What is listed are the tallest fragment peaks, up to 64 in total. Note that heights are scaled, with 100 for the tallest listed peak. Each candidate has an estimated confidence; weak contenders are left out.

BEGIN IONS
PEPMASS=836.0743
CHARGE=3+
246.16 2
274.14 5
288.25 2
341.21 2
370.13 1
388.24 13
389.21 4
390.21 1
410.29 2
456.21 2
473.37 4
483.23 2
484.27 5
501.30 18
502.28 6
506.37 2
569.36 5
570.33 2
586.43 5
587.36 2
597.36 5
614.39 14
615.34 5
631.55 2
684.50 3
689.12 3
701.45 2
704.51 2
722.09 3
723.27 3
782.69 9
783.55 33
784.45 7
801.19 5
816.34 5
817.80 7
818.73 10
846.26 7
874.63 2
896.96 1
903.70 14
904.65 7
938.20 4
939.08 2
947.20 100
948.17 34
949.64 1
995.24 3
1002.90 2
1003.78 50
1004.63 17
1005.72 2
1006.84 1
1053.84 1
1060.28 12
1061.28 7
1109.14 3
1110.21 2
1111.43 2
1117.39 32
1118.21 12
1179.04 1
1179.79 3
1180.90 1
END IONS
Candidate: C[+57.0215]LNLISDSNIN[+0.9840]NSSVAEKEEIR (speculative); else C[+57.0215]LNLISDSNINN[+0.9840]SSVAEKEEIR (speculative); else C[+57.0215]LNLISDSN[+0.9840]INNSSVAEKEEIR (speculative)
The doubt is over which residue is modified.
Measured neutral mass: 2505.201 Da
Assignments under the best match: 631.55 is y11^2 | 689.12 is y12^2 | 846.26 is y15^2 | 903.70 is y16^2 | 947.20 is y17^2 | 1003.78 is y18^2 | 1060.28 is y19^2 | 1117.39 is y20^2 | 782.69 is y21^3 | 274.14 is b2 | 388.24 is b3 | 501.30 is b4 | 614.39 is b5 | 701.45 is b6 | 816.34 is b7 | 484.27 is b4-NH3 | 597.36 is b5-NH3 | 684.50 is b6-NH3 | 246.16 is a2 | 586.43 is a5 | 389.21 is b3 iso1 | 502.28 is b4 iso1 | 615.34 is b5 iso1

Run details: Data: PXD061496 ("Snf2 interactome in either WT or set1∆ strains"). The origin of the sample is Saccharomyces cerevisiae. Sample conditions: material: Snf2-GFP affinity purification; extract: GFP nanobody pull-down, in-gel trypsin digest. The sample was digested using trypsin. Instrument = Orbitrap Fusion. Fragment m/z values are accurate only to about 0.5.